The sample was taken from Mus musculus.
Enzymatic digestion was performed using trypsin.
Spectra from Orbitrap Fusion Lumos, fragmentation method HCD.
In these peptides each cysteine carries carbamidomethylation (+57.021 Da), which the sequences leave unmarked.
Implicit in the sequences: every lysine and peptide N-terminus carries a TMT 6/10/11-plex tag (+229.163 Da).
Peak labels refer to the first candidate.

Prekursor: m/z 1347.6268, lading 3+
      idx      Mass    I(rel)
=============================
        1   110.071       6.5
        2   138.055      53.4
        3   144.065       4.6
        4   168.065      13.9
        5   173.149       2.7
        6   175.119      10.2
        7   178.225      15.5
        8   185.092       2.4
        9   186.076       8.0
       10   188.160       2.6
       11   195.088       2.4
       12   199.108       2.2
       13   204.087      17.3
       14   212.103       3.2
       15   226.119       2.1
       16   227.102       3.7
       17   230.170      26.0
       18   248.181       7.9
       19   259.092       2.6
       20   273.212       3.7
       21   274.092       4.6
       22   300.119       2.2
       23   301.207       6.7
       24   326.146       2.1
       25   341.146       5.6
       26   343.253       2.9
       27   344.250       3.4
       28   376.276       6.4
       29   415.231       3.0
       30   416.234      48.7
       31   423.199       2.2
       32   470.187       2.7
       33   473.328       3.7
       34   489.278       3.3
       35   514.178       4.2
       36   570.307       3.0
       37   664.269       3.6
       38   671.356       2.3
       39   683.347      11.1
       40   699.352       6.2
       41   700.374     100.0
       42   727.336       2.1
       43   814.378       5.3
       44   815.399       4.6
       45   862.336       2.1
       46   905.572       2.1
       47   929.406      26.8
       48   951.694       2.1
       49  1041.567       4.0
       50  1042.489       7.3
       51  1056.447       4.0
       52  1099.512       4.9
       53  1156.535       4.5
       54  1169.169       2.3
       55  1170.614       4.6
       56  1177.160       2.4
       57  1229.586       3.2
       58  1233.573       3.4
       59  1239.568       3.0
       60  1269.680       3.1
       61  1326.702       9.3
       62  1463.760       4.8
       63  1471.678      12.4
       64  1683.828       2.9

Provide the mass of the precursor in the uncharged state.
The value is 4039.859 Da, the product of (m/z − 1.00728) and 3.

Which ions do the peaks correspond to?
110.071 (imm H), 175.119 (y(1)), 195.088 (int(HG)), 199.108 (int(EP-CO)), 212.103 (int(PN)), 227.102 (int(EP)), 230.170 (whole tag), 273.212 (a(1)), 301.207 (b(1)), 326.146 (int(PNN)), 341.146 (int(PEN)), 416.234 (b(2)), 423.199 (int(EHGV)), 470.187 (int(EPEN)), 489.278 (y(4)), 514.178 (int(PGEDD)), 570.307 (b(4)), 664.269 (int(PENEHG)), 671.356 (a(5)), 683.347 (y(6)-NH3), 699.352 (b(5)), 700.374 (y(6)), 814.378 (b(6)), 815.399 (y(7)), 929.406 (b(7)), 1041.567 (y(9)), 1042.489 (b(8)), 1099.512 (b(9)), 1156.535 (b(10)), 1170.614 (y(10)), 1239.568 (b(11)-H2O), 1269.680 (y(11)), 1326.702 (y(12)), 1463.760 (y(13)), 1471.678 (b(13)), 1683.828 (b(15))

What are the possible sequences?
  ADPGEDDLGGTVDIVES(+79.97)EPENEHGVELLDPNNSIR, probability 90%

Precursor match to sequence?
A theoretical m/z of 1347.6198 puts the error at +5.2 ppm.

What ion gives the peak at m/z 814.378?
Assignment for m/z 814.378: b(6), i.e. the first 6 residues (ADPGED), charge 1+.